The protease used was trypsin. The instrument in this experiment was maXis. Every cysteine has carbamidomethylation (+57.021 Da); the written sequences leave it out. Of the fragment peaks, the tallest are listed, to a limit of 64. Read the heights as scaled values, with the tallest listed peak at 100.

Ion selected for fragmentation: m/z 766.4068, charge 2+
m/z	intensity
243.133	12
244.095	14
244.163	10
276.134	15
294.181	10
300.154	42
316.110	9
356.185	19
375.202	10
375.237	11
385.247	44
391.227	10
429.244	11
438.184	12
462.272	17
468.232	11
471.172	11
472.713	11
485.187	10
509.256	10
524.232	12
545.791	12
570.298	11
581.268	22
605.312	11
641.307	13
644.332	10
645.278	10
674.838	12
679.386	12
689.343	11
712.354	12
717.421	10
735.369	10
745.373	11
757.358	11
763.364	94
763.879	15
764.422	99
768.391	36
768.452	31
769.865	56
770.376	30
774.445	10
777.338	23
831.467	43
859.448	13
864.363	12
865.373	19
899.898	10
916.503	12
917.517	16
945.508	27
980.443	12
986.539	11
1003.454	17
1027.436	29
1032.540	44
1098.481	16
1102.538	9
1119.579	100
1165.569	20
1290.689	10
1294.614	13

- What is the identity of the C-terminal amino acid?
  R = arginine.

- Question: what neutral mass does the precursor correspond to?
  Subtract 1.00728 from the m/z and multiply the result by 2: 1530.799 Da.

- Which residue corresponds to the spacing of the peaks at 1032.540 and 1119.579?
  The gap is 87.039, which matches serine (S), residue mass 87.032.

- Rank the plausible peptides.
  LEGISSNGGGVVSLSR [0.99]

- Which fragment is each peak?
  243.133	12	b2
244.095	14	unknown
244.163	10	unknown
276.134	15	unknown
294.181	10	unknown
300.154	42	b3
316.110	9	unknown
356.185	19	unknown
375.202	10	unknown
375.237	11	y3
385.247	44	unknown
391.227	10	unknown
429.244	11	unknown
438.184	12	unknown
462.272	17	y4
468.232	11	unknown
471.172	11	unknown
472.713	11	unknown
485.187	10	unknown
509.256	10	unknown
524.232	12	unknown
545.791	12	unknown
570.298	11	unknown
581.268	22	unknown
605.312	11	unknown
641.307	13	unknown
644.332	10	unknown
645.278	10	unknown
674.838	12	unknown
679.386	12	unknown
689.343	11	unknown
712.354	12	unknown
717.421	10	y7
735.369	10	unknown
745.373	11	unknown
757.358	11	unknown
763.364	94	unknown
763.879	15	unknown
764.422	99	unknown
768.391	36	unknown
768.452	31	unknown
769.865	56	unknown
770.376	30	unknown
774.445	10	y8
777.338	23	unknown
831.467	43	y9
859.448	13	unknown
864.363	12	unknown
865.373	19	unknown
899.898	10	unknown
916.503	12	unknown
917.517	16	unknown
945.508	27	y10
980.443	12	unknown
986.539	11	unknown
1003.454	17	unknown
1027.436	29	unknown
1032.540	44	y11
1098.481	16	unknown
1102.538	9	y12-NH3
1119.579	100	y12
1165.569	20	unknown
1290.689	10	unknown
1294.614	13	unknown

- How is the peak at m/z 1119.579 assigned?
  m/z 1119.579 is labelled y12, which refers to the last 12 residues (SSNGGGVVSLSR), charge 1+.

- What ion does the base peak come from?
  The ion observed at m/z 1119.579 is y12. It represents the last 12 residues (SSNGGGVVSLSR), charge 1+.